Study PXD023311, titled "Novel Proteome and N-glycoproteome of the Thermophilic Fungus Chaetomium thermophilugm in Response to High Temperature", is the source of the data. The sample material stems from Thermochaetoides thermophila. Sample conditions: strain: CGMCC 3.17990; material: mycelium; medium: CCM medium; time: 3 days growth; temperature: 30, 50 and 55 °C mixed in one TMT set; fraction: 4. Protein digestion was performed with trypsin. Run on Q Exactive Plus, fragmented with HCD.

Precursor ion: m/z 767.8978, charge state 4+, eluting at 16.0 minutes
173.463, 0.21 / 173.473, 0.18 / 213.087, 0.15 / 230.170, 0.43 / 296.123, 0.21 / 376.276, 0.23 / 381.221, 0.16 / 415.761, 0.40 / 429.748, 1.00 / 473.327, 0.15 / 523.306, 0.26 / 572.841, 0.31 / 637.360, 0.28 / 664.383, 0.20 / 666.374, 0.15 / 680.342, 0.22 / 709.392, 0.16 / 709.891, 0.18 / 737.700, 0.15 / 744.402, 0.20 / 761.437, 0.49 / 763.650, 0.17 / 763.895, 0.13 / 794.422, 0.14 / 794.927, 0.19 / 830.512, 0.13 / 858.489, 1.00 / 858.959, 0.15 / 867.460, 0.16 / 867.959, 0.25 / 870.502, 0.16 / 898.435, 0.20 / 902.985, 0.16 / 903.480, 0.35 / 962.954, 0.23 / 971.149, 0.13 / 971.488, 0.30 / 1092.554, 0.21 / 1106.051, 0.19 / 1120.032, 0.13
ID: [+229.1629]-K[+229.1629]AGDSGAVEGSSTQAPDTAPPSSNK[+229.1629] plus a sodium ion in place of a proton (+21.982 Da), site not determined
How sure: toss-up, 40%
Other candidates: n/a
Ion assignments: y1 +K[+229.1629] 376.276 | y4 +SSN 664.383 | y5 +P 761.437 | y5²⁺ 381.221 | y6 +P 858.489 | y6²⁺ 429.748 | y16²⁺ 898.435 | y17²⁺ +E 962.954 | y21²⁺ 1120.032 | b4 830.512 | b4²⁺ 415.761 | b7²⁺ +SGA 523.306 | b8²⁺ +V 572.841 | b9²⁺ +E 637.360 | b11²⁺ +GS 709.392 | b14²⁺ +STQ 867.460 | b15²⁺ +A 902.985 | b19²⁺ 1106.051 | y5-NH3 744.402 | b13-H2O²⁺ 794.422 | parent-NH3⁴⁺ 763.650 | intact tag 230.170 | b11²⁺ M+1 709.891 | parent-NH3⁴⁺ M+1 763.895 | b13-H2O²⁺ M+1 794.927 | b14²⁺ M+1 867.959 | b15²⁺ M+1 903.480